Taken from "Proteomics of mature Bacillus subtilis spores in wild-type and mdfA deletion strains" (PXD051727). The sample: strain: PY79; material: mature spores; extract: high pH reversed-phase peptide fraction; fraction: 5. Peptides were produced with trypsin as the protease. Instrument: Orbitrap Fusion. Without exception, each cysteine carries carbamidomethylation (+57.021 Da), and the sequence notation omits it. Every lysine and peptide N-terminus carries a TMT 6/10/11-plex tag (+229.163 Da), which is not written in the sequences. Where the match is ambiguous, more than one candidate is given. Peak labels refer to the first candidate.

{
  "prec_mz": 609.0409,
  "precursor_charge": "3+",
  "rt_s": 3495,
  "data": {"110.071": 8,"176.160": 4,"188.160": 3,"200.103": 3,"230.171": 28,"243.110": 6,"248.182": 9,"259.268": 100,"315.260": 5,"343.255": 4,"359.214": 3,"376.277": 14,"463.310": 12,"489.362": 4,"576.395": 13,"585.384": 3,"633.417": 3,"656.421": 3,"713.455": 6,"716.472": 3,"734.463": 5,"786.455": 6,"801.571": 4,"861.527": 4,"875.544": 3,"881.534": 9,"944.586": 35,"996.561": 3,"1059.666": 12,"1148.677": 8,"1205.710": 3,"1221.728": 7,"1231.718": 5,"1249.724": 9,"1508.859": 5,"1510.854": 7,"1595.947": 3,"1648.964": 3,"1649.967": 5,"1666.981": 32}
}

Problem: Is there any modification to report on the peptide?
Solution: The answer is no.

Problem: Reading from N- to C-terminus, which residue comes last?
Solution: Lysine [K].

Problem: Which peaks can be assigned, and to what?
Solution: y1+ = 376.277; y2+ = 463.310; y3+ = 576.395; y5+ = 734.463; y6+ = 881.534; y7+ = 996.561; b1+ = 359.214; b2+ = 716.472; b4+ = 944.586; b6+ = 1148.677; b7+ = 1249.724; b7-H2O+ = 1231.718; a3+ = 801.571; a7+ = 1221.728; cleaved tag = 230.171

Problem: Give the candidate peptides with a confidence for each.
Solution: EKLDFGTISK 0.99
Likely interfering peptide: ILEAVSK, 2+, precursor 609.40. Ions: b3+ = 585.384; y4+ = 633.417; b4+ = 656.421; y6+ = 875.544